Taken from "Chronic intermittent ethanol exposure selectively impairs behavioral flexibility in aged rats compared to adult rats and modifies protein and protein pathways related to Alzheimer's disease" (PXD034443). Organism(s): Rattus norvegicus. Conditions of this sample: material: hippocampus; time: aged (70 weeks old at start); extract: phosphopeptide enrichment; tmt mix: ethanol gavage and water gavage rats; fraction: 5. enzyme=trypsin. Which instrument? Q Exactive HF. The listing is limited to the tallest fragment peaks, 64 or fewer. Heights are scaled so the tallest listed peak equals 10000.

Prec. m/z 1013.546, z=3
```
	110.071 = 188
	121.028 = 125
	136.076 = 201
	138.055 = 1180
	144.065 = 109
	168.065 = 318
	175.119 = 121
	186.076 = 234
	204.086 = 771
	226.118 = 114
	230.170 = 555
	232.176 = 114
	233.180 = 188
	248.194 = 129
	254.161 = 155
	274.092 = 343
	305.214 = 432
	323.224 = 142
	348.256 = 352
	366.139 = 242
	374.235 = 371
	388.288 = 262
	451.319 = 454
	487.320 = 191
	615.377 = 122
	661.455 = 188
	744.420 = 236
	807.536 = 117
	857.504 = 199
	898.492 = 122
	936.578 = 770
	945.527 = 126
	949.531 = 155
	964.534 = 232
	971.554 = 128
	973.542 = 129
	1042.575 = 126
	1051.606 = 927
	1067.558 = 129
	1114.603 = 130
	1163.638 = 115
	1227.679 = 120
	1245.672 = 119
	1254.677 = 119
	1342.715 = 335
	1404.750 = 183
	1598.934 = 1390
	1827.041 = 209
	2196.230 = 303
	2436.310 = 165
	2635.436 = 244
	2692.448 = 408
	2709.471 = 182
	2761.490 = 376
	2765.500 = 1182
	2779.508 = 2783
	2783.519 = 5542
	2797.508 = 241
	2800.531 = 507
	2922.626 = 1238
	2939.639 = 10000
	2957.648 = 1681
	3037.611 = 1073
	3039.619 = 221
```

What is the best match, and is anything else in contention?
1) [TMTpro]-S[Phospho]IQEIQELDK[TMTpro]DDESLRK[TMTpro] [99%]

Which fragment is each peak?
451.319 y1 +K[TMTpro], 807.536 y4 +SLR, 936.578 y5 +E, 1051.606 y6 +D, 1598.934 y8 +K[TMTpro]D, 1827.041 y10 +LD, 1042.575 y12^2+ +QE, 1163.638 y14^2+ +EI, 1227.679 y15^2+ +Q, 2436.310 y15-H2O, 487.320 b2-H3PO4, 615.377 b3-H3PO4, 744.420 b4-H3PO4, 857.504 b5-H3PO4, 1114.603 b7-H3PO4, 1342.715 b9-H3PO4, 945.527 b11-H3PO4^2+, 1067.558 b13-H3PO4^2+, 1245.672 b16-H3PO4^2+, 305.214 intact tag